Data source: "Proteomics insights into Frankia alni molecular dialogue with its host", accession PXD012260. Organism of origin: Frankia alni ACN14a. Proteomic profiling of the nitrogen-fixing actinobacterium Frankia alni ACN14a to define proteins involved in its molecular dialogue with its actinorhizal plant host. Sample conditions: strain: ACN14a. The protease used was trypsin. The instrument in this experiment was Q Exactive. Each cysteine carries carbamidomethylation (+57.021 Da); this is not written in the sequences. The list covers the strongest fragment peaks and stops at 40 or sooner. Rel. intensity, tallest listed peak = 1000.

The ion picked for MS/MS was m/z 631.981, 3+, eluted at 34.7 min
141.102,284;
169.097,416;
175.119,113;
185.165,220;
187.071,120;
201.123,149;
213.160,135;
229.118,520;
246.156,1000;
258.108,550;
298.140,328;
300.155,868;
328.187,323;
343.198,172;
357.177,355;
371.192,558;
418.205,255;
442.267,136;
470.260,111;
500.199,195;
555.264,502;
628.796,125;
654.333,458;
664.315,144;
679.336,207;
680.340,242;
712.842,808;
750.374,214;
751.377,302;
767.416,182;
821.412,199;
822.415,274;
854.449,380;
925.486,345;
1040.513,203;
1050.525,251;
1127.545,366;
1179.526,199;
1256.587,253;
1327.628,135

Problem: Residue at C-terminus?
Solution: Residue: arginine (R).

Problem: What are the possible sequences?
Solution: LDAAVPAESDASIVHGDAR [confident, 99%]

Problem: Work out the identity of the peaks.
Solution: 175.12 [y1]; 246.16 [y2]; 418.21 [y4]; 555.26 [y5]; 654.33 [y6]; 767.42 [y7]; 854.45 [y8]; 925.49 [y9]; 1040.51 [y10]; 1127.55 [y11]; 1256.59 [y12]; 628.80 [y12(2+)]; 1327.63 [y13]; 664.32 [y13(2+)]; 712.84 [y14(2+)]; 229.12 [b2]; 300.16 [b3]; 371.19 [b4]; 470.26 [b5]; 201.12 [a2]; 343.20 [a4]; 442.27 [a5]; 141.10 [PA-28 internal]; 169.10 [PA internal]; 187.07 [DA internal]; 258.11 [DAA internal]; 298.14 [PAE internal]; 357.18 [DAAV internal]; 500.20 [PAESD internal]
Likely also present: VLDLAAGTATSSR [z=2] - 213.16 [b2]; 328.19 [b3]; 679.34 [y7]; 750.37 [y8]; 821.41 [y9]